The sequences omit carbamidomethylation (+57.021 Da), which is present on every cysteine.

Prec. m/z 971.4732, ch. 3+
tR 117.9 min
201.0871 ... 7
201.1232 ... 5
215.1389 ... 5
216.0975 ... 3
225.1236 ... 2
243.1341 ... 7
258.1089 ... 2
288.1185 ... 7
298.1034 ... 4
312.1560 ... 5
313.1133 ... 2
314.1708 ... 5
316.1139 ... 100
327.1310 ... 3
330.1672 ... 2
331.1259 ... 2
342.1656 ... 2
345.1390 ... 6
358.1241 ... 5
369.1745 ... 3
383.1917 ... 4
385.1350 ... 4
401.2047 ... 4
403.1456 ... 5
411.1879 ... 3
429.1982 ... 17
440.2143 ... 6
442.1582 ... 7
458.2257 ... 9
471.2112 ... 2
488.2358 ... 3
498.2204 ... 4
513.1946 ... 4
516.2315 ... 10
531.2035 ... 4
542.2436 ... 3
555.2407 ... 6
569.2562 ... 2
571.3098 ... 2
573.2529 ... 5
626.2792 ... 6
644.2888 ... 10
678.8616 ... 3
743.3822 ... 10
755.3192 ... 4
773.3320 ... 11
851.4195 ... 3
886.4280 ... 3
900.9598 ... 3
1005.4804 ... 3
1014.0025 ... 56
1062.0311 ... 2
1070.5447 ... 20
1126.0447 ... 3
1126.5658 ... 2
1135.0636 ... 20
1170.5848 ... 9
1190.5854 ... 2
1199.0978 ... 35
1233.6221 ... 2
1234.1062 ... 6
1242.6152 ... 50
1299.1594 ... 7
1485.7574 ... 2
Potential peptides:
1. DAELSGAELPEVTDEEANRYHNLALR (0.90)
Elemental formula: C123H194N36O46
Calculated monoisotopic mass: 2911.3948 Da
Precursor mass error: +1.0 ppm
Matched intensity: 86%
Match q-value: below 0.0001
Neutral mass: 2911.398 Da
Labelled peaks:
201.0871 ... 7 = int. AE
201.1232 ... 5 = int. LS
215.1389 ... 5 = int. EL-CO
216.0975 ... 3 = int. SGA
225.1236 ... 2 = int. EL-H2O
243.1341 ... 7 = int. EL
258.1089 ... 2 = int. GAE
288.1185 ... 7 = a3+
298.1034 ... 4 = b3-H2O+
312.1560 ... 5 = int. ELS-H2O
313.1133 ... 2 = unassigned
314.1708 ... 5 = int. AEL
316.1139 ... 100 = b3+
327.1310 ... 3 = unassigned
330.1672 ... 2 = int. ELS
331.1259 ... 2 = unassigned
342.1656 ... 2 = unassigned
345.1390 ... 6 = int. SGAE
358.1241 ... 5 = unassigned
369.1745 ... 3 = unassigned
383.1917 ... 4 = unassigned
385.1350 ... 4 = unassigned
401.2047 ... 4 = a4+
403.1456 ... 5 = unassigned
411.1879 ... 3 = b4-H2O+
429.1982 ... 17 = b4+
440.2143 ... 6 = unassigned
442.1582 ... 7 = unassigned
458.2257 ... 9 = unassigned
471.2112 ... 2 = unassigned
488.2358 ... 3 = a5+
498.2204 ... 4 = b5-H2O+
513.1946 ... 4 = unassigned
516.2315 ... 10 = b5+
531.2035 ... 4 = unassigned
542.2436 ... 3 = int. PEVTD
555.2407 ... 6 = b6-H2O+
569.2562 ... 2 = unassigned
571.3098 ... 2 = unassigned
573.2529 ... 5 = b6+
626.2792 ... 6 = b7-H2O+
644.2888 ... 10 = b7+
678.8616 ... 3 = y11++
743.3822 ... 10 = y12++
755.3192 ... 4 = b8-H2O+
773.3320 ... 11 = b8+
851.4195 ... 3 = y14++
886.4280 ... 3 = unassigned
900.9598 ... 3 = y15++
1005.4804 ... 3 = y17-NH3++
1014.0025 ... 56 = y17++
1062.0311 ... 2 = y18-NH3++
1070.5447 ... 20 = y18++
1126.0447 ... 3 = unassigned
1126.5658 ... 2 = unassigned
1135.0636 ... 20 = y19++
1170.5848 ... 9 = y20++
1190.5854 ... 2 = y21-NH3++
1199.0978 ... 35 = y21++
1233.6221 ... 2 = unassigned
1234.1062 ... 6 = y22-NH3++
1242.6152 ... 50 = y22++
1299.1594 ... 7 = y23++
1485.7574 ... 2 = y12+

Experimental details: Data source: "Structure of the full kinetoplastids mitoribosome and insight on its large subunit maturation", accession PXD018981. The study's record names Leishmania tarentolae and Trypanosoma cruzi cruzi. The peptides result from digestion with trypsin. MS/MS on Q Exactive, fragmentation by HCD.